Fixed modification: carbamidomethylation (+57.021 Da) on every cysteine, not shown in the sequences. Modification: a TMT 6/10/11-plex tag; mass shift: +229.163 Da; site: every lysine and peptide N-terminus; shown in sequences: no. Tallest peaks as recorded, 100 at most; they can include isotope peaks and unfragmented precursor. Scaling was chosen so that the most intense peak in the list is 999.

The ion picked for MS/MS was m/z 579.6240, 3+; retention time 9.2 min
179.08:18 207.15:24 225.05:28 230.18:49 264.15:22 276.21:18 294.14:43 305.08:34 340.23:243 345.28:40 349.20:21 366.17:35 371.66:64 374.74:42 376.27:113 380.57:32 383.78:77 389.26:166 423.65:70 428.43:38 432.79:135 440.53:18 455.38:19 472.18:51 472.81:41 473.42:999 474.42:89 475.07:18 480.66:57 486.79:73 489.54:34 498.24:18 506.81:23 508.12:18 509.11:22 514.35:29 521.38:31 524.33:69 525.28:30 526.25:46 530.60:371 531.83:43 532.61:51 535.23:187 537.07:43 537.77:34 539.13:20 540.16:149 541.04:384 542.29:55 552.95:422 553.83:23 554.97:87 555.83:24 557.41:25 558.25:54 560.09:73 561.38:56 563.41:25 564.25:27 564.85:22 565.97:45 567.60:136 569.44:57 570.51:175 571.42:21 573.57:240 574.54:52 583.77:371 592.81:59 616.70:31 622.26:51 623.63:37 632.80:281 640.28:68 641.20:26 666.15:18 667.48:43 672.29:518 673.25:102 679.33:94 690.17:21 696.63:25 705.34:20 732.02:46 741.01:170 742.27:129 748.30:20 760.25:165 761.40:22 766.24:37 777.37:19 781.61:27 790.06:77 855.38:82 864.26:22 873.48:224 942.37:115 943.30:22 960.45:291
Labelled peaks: 340.23 (y4-H3PO4²⁺), 345.28 (b1), 376.27 (y1), 389.26 (y4²⁺ or y9-H3PO4³⁺), 432.79 (y5²⁺), 473.42 (y2), 474.42 (y2 isotope), 573.57 (precursor-H2O³⁺), 583.77 (b9-H3PO4²⁺), 640.28 (y3), 641.20 (y3 isotope), 672.29 (b10-H2O²⁺), 679.33 (y4-H3PO4), 742.27 (b5-H2O), 760.25 (b5), 761.40 (b5 isotope), 777.37 (y4), 855.38 (b6-H2O), 873.48 (b6), 942.37 (b7-H2O), 943.30 (b7-H2O isotope), 960.45 (b7)
Candidate sequences:
* DEAQSLSHS[Phospho]PK - 99%
Mass error: -2.6 ppm
Matched intensity: 46%
Bonds covered: 7 of 10
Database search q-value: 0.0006
Source protein: PDZ domain-containing protein 8 (PDZD8, Q8NEN9)

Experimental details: The material is from Homo sapiens. Conditions of this sample: strain: HEK293T; material: cells; extract: phosphopeptide enrichment (Fe-NTA); fraction: 6. The sample was digested using trypsin. MS instrument: Orbitrap Fusion Lumos | fragmentation: CID. Fragment tolerance: 0.5 m/z.